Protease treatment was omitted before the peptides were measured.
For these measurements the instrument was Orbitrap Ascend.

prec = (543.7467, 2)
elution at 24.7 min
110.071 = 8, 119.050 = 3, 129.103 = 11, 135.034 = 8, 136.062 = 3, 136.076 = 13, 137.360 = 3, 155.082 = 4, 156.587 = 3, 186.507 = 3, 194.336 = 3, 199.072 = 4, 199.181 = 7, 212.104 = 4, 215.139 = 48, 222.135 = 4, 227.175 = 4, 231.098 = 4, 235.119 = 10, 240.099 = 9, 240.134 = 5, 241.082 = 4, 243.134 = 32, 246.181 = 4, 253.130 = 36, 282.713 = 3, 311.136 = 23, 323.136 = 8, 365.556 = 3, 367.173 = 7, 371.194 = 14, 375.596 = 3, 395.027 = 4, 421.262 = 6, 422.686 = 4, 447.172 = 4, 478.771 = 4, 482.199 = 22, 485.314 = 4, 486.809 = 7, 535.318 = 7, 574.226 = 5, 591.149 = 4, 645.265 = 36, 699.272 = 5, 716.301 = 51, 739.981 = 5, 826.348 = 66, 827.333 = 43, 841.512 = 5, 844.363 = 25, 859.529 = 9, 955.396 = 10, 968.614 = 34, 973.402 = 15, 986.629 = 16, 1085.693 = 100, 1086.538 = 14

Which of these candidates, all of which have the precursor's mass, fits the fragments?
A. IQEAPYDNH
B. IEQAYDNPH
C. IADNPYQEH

B, namely IEQAYDNPH.

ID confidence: confident
Labelled peaks:
ion	m/z
y2	253.130
y3	367.173
y4	482.199
y5	645.265
y5++	323.136
y6	716.301
y7	844.363
y7++	422.686
y8	973.402
b2	243.134
b3	371.194
y2-H2O	235.119
y6-NH3	699.272
y7-H2O	826.348
y7-NH3	827.333
y8-H2O	955.396
a2	215.139
int NP	212.104
H immonium	110.071
Y immonium	136.076